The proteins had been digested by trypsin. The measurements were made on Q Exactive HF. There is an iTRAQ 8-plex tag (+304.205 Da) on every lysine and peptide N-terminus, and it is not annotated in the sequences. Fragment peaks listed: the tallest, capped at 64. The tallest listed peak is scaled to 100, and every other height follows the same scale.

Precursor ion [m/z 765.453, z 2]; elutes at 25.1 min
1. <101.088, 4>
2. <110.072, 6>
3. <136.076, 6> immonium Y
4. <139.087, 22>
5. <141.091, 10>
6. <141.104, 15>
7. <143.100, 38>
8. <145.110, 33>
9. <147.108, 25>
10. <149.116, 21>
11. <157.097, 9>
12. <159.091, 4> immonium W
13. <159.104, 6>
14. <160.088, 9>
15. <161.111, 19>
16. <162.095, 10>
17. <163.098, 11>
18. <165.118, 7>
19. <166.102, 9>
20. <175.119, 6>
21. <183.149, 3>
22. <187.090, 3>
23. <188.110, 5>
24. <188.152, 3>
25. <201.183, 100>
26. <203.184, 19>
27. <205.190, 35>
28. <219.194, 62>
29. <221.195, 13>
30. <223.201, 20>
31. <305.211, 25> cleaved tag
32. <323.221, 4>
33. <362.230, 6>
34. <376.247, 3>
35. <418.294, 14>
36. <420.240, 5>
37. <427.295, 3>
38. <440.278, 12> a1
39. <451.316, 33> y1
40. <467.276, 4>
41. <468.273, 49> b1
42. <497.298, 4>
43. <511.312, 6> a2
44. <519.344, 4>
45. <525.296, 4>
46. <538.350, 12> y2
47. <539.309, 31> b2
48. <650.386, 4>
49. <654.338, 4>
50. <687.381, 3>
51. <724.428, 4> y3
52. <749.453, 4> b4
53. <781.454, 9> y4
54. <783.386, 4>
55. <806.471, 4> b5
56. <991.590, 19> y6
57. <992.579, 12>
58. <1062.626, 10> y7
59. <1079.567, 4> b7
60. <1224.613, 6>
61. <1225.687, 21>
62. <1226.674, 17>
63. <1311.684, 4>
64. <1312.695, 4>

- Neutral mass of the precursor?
  With 1.00728 as the proton mass, (m/z − 1.00728) × 2 = 1528.891 Da.

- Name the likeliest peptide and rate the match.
  YAPLGWSK - 99%